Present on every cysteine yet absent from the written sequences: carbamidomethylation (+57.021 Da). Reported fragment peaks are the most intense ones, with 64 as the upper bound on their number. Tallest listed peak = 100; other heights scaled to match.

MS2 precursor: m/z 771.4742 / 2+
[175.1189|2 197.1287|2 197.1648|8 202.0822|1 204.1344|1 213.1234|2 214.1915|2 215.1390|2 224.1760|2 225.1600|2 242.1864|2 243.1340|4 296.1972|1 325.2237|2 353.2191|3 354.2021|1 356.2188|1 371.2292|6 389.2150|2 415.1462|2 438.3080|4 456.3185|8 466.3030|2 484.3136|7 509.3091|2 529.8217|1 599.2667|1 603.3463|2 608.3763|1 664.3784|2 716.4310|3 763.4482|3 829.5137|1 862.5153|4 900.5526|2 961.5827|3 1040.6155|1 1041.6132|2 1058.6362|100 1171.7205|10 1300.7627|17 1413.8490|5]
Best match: KIEIPVVVNVLYR (99%)
PTMs: none | Elemental formula: C73H124N18O18 | Matched intensity: 86% | Protein match: Peptidase subfamily M43A (Fjoh_4597, A5FB17) | Position in protein: 78-90 | Observed mass: 1540.934 Da | Residues the ladder does not order: N9-Y12
Fragment annotation: 175.1189 is y1+, 197.1287 is int. PV, 214.1915 is a2+, 215.1390 is int. IE-CO, 224.1760 is b2-H2O+, 225.1600 is b2-NH3+, 242.1864 is b2+, 243.1340 is int. IE, 296.1972 is int. PVV, 353.2191 is b3-H2O+, 354.2021 is b3-NH3+, 356.2188 is int. IEI, 371.2292 is b3+, 456.3185 is a4+, 466.3030 is b4-H2O+, 484.3136 is b4+, 509.3091 is int. PVVVN, 529.8217 is y9++, 608.3763 is int. PVVVNV, 664.3784 is y5+, 763.4482 is y6+, 862.5153 is y7+, 961.5827 is y8+, 1041.6132 is y9-NH3+, 1058.6362 is y9+, 1171.7205 is y10+, 1300.7627 is y11+, 1413.8490 is y12+

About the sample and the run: Species: Flavobacterium johnsoniae UW101. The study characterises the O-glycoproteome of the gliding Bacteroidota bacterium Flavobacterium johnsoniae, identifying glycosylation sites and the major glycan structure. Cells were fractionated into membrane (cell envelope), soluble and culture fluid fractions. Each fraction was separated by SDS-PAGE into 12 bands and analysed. Conditions of this sample: strain: UW101; extract: SDS-PAGE gel bands, trypsin digest. Proteins were digested with trypsin. The mass spectrometer used for acquisition was Orbitrap Fusion Lumos.